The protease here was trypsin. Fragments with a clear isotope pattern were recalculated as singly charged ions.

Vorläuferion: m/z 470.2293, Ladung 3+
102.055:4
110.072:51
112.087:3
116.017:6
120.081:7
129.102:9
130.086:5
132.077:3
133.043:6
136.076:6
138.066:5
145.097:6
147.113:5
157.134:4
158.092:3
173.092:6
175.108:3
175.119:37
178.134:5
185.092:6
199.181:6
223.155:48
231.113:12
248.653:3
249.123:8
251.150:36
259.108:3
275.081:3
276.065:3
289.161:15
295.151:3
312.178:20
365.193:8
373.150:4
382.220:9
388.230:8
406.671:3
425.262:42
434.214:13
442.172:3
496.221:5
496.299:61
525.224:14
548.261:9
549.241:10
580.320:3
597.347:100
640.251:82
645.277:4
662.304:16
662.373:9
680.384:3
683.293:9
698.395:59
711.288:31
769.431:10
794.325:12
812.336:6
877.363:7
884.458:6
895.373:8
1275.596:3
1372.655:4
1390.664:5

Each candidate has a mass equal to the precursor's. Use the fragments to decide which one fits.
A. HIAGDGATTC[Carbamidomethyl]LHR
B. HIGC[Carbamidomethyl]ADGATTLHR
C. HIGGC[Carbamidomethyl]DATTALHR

Which one? C, HIGGC[Carbamidomethyl]DATTALHR. How many b and y ions match? 4 for A, 6 for B and 16 for C.

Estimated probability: 0.99
Peak assignments: y5 = 597.347; b6 = 640.251; y4 = 496.299; y6 = 698.395; immonium H = 110.072; a2 = 223.155; y3 = 425.262; y1 = 175.119; b2 = 251.150; b7 = 711.288; y2 = 312.178; b5 = 525.224; b8-H2O = 794.325; y7 = 769.431; a7 = 683.293; b9-H2O = 895.373; b4 = 365.193; b8 = 812.336; y8 = 884.458; internal AT-CO = 145.097; immonium C(cam) = 133.043; internal AT = 173.092; y6-H2O = 680.384; immonium R-NH3 = 112.087; y2-NH3 = 295.151; internal GGC[Carbamidomethyl] = 275.081; internal C[Carbamidomethyl]D = 276.065; y5-NH3 = 580.320; y1-NH3 = 158.092; b8++ = 406.671; y4++ = 248.653